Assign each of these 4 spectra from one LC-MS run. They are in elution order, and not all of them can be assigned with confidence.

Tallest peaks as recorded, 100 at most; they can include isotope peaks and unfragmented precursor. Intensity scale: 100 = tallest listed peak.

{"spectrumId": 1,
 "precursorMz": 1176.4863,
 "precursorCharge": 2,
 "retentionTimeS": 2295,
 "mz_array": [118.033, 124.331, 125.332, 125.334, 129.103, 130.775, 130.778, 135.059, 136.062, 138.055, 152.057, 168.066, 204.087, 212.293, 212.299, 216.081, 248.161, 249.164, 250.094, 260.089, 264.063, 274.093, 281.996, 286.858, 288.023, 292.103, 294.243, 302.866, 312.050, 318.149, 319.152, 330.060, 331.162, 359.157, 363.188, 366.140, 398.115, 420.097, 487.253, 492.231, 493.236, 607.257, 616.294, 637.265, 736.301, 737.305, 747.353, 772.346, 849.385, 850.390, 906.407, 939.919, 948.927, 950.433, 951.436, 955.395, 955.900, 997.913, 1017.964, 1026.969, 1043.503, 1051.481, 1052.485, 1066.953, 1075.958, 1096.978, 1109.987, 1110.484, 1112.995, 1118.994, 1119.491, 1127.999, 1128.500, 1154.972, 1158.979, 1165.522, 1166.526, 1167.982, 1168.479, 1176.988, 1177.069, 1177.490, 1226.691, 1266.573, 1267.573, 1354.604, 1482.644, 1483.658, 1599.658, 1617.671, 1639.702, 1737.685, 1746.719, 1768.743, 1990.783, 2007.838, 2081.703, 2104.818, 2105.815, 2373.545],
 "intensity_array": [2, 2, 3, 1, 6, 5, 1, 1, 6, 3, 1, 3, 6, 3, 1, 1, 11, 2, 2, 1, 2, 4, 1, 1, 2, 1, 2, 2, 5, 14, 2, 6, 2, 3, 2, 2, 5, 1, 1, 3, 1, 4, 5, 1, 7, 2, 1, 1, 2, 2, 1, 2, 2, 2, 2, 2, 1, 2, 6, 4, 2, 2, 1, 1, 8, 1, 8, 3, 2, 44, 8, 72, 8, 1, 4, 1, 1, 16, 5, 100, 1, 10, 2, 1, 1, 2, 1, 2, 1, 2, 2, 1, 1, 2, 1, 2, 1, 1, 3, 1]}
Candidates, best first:
1. SDGVKESS(+79.97)ESTNTTIEDEDTK (confidence 0.85)
2. SDGVKESSES(+79.97)TNTTIEDEDTK (confidence 0.10)
PTMs: phosphorylation on S8; Calculated mass: 2350.9537 Da; Intensity explained: 19%; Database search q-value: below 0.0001; Measured neutral mass: 2350.958 Da
Ion assignments for the leading candidate:
y1-H2O+: 129.103
y2+: 248.161
y2+ isotope: 249.164
b3+: 260.089
a4+: 331.162
b4+: 359.157
y3+: 363.188
b5+: 487.253
y4+: 492.231
y4+ isotope: 493.236
y5+: 607.257
b6+: 616.294
y6+: 736.301
y6+ isotope: 737.305
b8-H3PO4+: 772.346
y7+: 849.385
y7+ isotope: 850.390
y8+: 950.433
y8+ isotope: 951.436
y9+: 1051.481
y9+ isotope: 1052.485
y10+: 1165.522
y10+ isotope: 1166.526
precursor-NH3++: 1167.982
precursor-NH3++ isotope: 1168.479
y11+: 1266.573
y11+ isotope: 1267.573
y13+: 1482.644
y13+ isotope: 1483.658
b15-NH3+: 1599.658
b19+: 2104.818

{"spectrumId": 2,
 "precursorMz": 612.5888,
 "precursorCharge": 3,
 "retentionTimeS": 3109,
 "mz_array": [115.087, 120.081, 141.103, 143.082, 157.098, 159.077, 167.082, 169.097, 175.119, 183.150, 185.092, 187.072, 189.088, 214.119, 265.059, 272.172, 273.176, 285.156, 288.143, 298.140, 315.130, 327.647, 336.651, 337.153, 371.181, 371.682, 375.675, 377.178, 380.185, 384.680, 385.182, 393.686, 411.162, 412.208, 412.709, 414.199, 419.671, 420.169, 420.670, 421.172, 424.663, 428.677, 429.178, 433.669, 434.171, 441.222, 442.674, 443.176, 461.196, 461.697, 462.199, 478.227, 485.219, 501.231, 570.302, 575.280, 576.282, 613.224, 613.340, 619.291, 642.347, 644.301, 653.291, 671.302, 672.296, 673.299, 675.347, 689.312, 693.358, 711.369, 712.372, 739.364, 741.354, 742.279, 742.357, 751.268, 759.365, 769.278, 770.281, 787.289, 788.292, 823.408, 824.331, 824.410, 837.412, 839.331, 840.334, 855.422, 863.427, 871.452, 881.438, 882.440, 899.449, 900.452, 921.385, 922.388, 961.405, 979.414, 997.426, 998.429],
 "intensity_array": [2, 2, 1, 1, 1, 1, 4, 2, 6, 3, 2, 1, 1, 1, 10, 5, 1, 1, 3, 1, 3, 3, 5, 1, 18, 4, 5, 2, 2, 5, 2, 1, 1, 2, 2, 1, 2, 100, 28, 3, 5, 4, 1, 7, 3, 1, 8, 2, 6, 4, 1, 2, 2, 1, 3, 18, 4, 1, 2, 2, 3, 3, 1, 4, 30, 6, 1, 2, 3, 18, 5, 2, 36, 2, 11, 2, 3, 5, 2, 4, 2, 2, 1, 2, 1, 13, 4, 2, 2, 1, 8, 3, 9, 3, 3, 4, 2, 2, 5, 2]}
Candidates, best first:
1. TSS(+79.97)KESSPIPS(+79.97)PTSDR (confidence 0.45)
2. TSSKESS(+79.97)PIPS(+79.97)PTSDR (confidence 0.30)
3. TSSKES(+79.97)SPIPS(+79.97)PTSDR (confidence 0.15)
Measured neutral mass: 1834.745 Da
Ion assignments for the leading candidate:
internal SP-CO: 157.098
internal SP-H2O: 167.082
y1+: 175.119
internal SP: 185.092
b2+: 189.088
internal PS(+79.97): 265.059
y5++: 288.143
y7-H3PO4++: 371.181
y7-H3PO4++ isotope: 371.682
y3+: 377.178
b8-H3PO4++: 393.686
y7-H2O++: 411.162
y7++: 420.169
y7++ isotope: 420.670
y7++ 2nd isotope: 421.172
b8-H2O++: 433.669
b8-H2O++ isotope: 434.171
b8++: 442.674
b8++ isotope: 443.176
y4-NH3+: 461.196
y4-NH3+ isotope: 462.199
y4+: 478.227
y5+: 575.280
y5+ isotope: 576.282
y6-H3PO4+: 644.301
internal PIPS(+79.97)PT: 673.299
b7-H3PO4+: 689.312
y7-H3PO4+: 741.354
y6+: 742.279
y7-H3PO4+ isotope: 742.357
b7-H2O+: 769.278
b7-H2O+ isotope: 770.281
b7+: 787.289
b7+ isotope: 788.292
y14++: 824.331
y7+: 839.331
y7+ isotope: 840.334
b9-H3PO4+: 899.449
b9-H3PO4+ isotope: 900.452
b9-H2O+: 979.414
b9+: 997.426
b9+ isotope: 998.429

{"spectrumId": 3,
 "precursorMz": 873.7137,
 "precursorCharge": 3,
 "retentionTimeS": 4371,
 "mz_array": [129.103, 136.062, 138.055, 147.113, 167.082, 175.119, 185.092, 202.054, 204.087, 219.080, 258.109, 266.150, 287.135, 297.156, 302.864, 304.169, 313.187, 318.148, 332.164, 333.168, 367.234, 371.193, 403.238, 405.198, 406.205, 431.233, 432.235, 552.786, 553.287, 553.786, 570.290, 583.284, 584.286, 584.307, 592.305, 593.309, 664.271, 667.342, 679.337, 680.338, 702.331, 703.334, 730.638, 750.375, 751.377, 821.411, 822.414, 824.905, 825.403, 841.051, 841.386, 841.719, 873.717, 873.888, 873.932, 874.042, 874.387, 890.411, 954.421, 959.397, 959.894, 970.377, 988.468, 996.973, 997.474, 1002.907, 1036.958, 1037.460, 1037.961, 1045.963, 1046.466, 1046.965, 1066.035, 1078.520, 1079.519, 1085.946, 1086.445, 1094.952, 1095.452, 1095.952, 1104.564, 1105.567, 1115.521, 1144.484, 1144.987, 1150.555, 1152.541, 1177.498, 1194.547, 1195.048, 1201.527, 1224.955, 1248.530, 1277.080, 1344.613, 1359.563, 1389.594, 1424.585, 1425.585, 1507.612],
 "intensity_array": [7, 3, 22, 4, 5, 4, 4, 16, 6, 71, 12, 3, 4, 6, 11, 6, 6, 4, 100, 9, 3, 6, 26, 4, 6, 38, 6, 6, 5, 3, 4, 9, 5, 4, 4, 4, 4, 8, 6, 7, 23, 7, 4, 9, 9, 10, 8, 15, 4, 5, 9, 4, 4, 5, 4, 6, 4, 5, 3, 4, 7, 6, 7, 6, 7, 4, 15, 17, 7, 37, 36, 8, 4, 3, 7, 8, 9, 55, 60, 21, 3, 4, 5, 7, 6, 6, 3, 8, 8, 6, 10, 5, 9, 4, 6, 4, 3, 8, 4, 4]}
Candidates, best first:
1. AM(+15.99)IVPSSPSKT(+79.97)PEEVS(+79.97)TPAEEEK (confidence 0.25)
2. AM(+15.99)IVPSSPSKT(+79.97)PEEVST(+79.97)PAEEEK (confidence 0.15)
3. AM(+15.99)IVPSS(+79.97)PSKT(+79.97)PEEVSTPAEEEK (confidence 0.15)
4. AM(+15.99)IVPSS(+79.97)PSKTPEEVS(+79.97)TPAEEEK (confidence 0.10)
Measured neutral mass: 2618.119 Da
Ion assignments for the leading candidate:
y1-H2O+: 129.103
y1+: 147.113
internal PS-H2O: 167.082
internal PS: 185.092
b2+: 219.080
a3+: 304.169
internal PSK: 313.187
b3+: 332.164
b3+ isotope: 333.168
b4-CH4SO+: 367.234
internal VPSS: 371.193
a4+: 403.238
y3+: 405.198
b4+: 431.233
b4+ isotope: 432.235
internal PSSPSK: 584.307
y11++: 664.271
y6+: 702.331
y6+ isotope: 703.334
precursor-H3PO4+++: 841.051
precursor-H3PO4+++ isotope: 841.386
precursor-H3PO4+++ 2nd isotope: 841.719
precursor+++: 873.717
b17++: 959.397
b17++ isotope: 959.894
y8+: 970.377
y17++: 1002.907
y19-H3PO4++: 1045.963
y19-H3PO4++ isotope: 1046.466
y19-H3PO4++ 2nd isotope: 1046.965
y19-H2O++: 1085.946
y19-H2O++ isotope: 1086.445
y19++: 1094.952
y19++ isotope: 1095.452
y19++ 2nd isotope: 1095.952
y20++: 1144.484
y20++ isotope: 1144.987
y12+: 1424.585
y12+ isotope: 1425.585
y13-H3PO4+: 1507.612

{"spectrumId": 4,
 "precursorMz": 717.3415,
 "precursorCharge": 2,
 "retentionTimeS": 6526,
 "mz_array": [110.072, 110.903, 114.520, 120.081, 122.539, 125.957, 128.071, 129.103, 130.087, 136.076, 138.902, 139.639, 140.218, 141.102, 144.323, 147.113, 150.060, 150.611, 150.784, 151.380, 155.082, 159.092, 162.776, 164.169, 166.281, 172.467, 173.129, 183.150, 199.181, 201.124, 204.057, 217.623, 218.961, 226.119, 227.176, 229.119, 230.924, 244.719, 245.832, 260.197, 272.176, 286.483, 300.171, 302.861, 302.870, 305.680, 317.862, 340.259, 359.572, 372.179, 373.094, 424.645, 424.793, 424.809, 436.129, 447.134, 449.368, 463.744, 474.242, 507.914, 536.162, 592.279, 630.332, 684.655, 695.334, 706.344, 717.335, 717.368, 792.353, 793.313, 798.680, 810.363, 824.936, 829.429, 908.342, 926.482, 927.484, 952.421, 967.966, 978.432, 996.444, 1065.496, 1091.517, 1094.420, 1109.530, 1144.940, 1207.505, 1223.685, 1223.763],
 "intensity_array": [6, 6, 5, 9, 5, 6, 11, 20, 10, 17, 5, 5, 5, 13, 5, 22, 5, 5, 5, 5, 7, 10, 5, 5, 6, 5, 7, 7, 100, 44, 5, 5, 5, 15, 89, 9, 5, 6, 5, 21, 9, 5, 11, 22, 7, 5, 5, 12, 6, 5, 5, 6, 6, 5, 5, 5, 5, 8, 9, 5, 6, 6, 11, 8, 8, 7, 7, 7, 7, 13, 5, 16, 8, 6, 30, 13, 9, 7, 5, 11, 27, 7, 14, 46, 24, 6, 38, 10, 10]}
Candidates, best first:
1. LIIWDSYT(+79.97)TNK (confidence 0.40)
2. LIIWDSYTT(+79.97)NK (confidence 0.35)
3. LIIWDS(+79.97)YTTNK (confidence 0.15)
Measured neutral mass: 1432.668 Da
Ion assignments for the leading candidate:
y1-H2O+: 129.103
y1-NH3+: 130.087
imm Y: 136.076
y1+: 147.113
imm W: 159.092
a2+: 199.181
b2+: 227.176
internal IW-CO: 272.176
internal IW: 300.171
b3+: 340.259
y6-H3PO4+: 695.334
precursor++: 717.335
y6+: 793.313
y7-H3PO4+: 810.363
y7+: 908.342
y8-H3PO4+: 996.444
y8+: 1094.420
y9-H3PO4+: 1109.530
y9+: 1207.505

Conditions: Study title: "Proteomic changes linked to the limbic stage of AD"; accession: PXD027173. Material from Homo sapiens was analysed. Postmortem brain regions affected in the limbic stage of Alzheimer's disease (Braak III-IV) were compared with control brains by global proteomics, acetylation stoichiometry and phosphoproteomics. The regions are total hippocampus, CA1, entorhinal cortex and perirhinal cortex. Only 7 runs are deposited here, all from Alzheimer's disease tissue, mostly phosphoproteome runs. Experimental condition: material: brain tissue, entorhinal cortex; clinical group: Alzheimer's disease (Braak stage III-IV); extract: Fe(III)-IMAC phosphopeptide enrichment. Enzymatic digestion was performed using trypsin. MS2 spectra: HCD, acquired on Q Exactive HF.